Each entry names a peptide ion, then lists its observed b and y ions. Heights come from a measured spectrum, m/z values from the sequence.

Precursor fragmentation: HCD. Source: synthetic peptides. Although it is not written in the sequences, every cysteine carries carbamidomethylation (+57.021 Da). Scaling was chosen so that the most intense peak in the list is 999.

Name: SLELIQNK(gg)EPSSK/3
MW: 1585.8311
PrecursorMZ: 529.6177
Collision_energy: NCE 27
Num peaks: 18
147.113 509 y1
201.123 889 b2
234.145 160 y2
321.177 110 y3
330.166 450 b3
395.209 100 y6 2+
418.230 999 y4
443.250 170 b4
516.259 330 y8 2+
520.790 120 b8 2+
547.272 340 y5
572.801 420 y9 2+
629.344 599 y10 2+
677.354 150 b11 2+
693.865 949 y11 2+
789.410 200 y6
903.453 519 y7
1031.512 360 y8

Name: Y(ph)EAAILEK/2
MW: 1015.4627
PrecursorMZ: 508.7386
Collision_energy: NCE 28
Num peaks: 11
147.113 230 y1
276.155 220 y2
373.080 569 b2
389.239 509 y3
444.117 280 b3
502.324 270 y4
515.154 130 b4
573.361 410 y5
628.238 50 b5
644.398 999 y6
773.440 100 y7

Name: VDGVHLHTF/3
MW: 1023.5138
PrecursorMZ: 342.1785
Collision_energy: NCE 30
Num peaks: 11
166.086 999 y1
215.103 101 b2
267.134 979 y2
272.124 151 b3
327.672 555 y5 2+
404.193 737 y3
405.716 202 y7 2+
463.230 252 y8 2+
517.277 131 y4
621.336 61 b6
654.336 333 y5

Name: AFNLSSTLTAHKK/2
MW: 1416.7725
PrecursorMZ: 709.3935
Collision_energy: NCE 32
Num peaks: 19
147.113 87 y1
219.113 437 b2
275.208 100 y2
333.156 749 b3
412.267 150 y3
446.240 62 b4
483.304 125 y4
486.777 25 y9 2+
533.272 37 b5
543.319 25 y10 2+
584.352 162 y5
600.341 200 y11 2+
673.875 100 y12 2+
697.436 100 y6
798.483 187 y7
885.515 437 y8
972.547 999 y9
1085.631 287 y10
1199.674 212 y11

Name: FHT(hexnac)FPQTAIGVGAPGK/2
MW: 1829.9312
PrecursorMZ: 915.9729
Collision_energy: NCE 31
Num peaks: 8
285.135 999 b2
301.187 709 y3
429.246 200 y5
548.311 60 y12 2+
585.336 260 y7
698.420 100 y8
1095.616 619 y12
1242.684 300 y13

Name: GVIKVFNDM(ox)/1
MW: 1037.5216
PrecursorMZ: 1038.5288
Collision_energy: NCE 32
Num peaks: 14
157.097 50 b2
166.053 40 y1
270.181 250 b3
281.080 100 y2
395.123 90 y3
398.276 250 b4
497.345 999 b5
542.192 90 y4
641.260 70 y5
644.413 330 b6
758.456 90 b7
769.355 170 y6
873.483 110 b8
882.439 60 y7

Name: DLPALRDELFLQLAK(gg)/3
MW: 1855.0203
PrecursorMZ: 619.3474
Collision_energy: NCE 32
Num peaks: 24
229.118 240 b2
261.156 999 y1
287.171 20 y4 2+
332.193 799 y2
343.713 10 y5 2+
397.208 10 b4
417.248 10 y6 2+
445.277 320 y3
455.735 10 b8 2+
512.277 10 b9 2+
573.336 110 y4
585.811 20 b10 2+
642.353 20 b11 2+
686.420 100 y5
730.417 20 y11 2+
762.925 10 b13 2+
765.936 30 y12 2+
814.462 300 y13 2+
833.488 70 y6
910.463 90 b8
946.572 10 y7
1023.547 120 b9
1170.615 120 b10
1283.699 30 b11

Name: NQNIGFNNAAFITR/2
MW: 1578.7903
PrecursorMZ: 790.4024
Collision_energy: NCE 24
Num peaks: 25
175.119 40 y1
243.109 509 b2
276.167 140 y2
357.152 410 b3
389.251 130 y3
470.236 300 b4
527.257 30 b5
536.319 140 y4
607.356 90 y5
612.330 20 y11 2+
669.352 40 y12 2+
674.326 40 b6
678.393 70 y6
733.381 30 y13 2+
792.436 90 y7
902.411 10 b8
906.479 220 y8
973.449 20 b9
1044.486 10 b10
1053.548 150 y9
1110.569 999 y10
1191.554 10 b11
1223.653 200 y11
1304.638 10 b12
1337.696 250 y12

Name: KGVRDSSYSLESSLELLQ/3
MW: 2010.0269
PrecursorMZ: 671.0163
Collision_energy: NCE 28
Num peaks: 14
147.076 999 y1
260.160 290 y2
373.245 10 y3
547.285 50 b10 2+
611.807 40 b11 2+
643.352 50 b6
655.323 40 b12 2+
698.839 110 b13 2+
755.381 150 b14 2+
789.435 20 y7
819.902 779 b15 2+
876.444 779 b16 2+
893.448 20 b8
932.986 450 b17 2+

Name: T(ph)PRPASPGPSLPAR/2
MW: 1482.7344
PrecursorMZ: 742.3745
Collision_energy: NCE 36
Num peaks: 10
175.119 130 y1
343.209 40 y3
456.293 20 y4
525.291 30 y11 2+
603.341 20 y12 2+
651.867 999 y13 2+
794.452 130 y8
881.484 40 y9
952.521 30 y10
1049.574 390 y11

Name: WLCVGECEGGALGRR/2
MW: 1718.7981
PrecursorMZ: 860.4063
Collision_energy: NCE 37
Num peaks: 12
175.119 999 y1
300.171 544 b2
460.201 619 b3
488.243 177 y9 2+
581.275 89 y11 2+
630.809 76 y12 2+
686.406 266 y7
710.825 506 y13 2+
767.367 303 y14 2+
975.479 215 y9
1161.543 240 y11
1260.611 190 y12